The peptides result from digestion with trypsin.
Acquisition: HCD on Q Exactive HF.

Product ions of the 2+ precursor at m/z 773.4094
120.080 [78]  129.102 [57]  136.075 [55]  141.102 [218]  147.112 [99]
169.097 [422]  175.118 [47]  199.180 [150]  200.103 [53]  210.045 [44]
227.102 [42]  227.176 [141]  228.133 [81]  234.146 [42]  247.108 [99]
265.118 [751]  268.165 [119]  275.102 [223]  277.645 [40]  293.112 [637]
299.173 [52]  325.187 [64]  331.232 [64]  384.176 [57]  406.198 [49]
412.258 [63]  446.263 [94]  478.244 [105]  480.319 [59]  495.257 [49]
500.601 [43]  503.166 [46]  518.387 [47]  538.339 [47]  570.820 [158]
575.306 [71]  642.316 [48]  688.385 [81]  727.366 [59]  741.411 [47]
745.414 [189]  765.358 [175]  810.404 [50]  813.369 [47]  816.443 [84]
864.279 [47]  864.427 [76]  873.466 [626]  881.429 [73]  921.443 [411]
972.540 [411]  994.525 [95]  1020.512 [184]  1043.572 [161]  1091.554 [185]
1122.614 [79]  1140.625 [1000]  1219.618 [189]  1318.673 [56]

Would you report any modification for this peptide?
Nope.

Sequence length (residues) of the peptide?
The peptide has 15 residues.

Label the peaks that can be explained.
  147.112 y1
  331.232 y3
  446.263 y4
  575.306 y5
  688.385 y6
  745.414 y7
  816.443 y8
  873.466 y9
  972.540 y10
  1043.572 y11
  1140.625 y12
  570.820 y12++
  293.112 b2
  406.198 b3
  129.102 y1-H2O
  1122.614 y12-H2O
  275.102 b2-H2O
  265.118 a2
  141.102 int(PA-CO)
  169.097 int(PA)
  228.133 int(AVG)
  268.165 int(PAV)
  299.173 int(AVGA)
  325.187 int(PAVG)
  136.075 imm(Y)

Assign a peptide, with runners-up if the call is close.
EYIPAVGAGLEDALK [firm]

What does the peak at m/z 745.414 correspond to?
The peak at m/z 745.414 comes from y7, that is, the last 7 residues (GLEDALK), charge 1+.

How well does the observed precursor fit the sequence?
The expected m/z is 773.4116, making the error -2.8 ppm.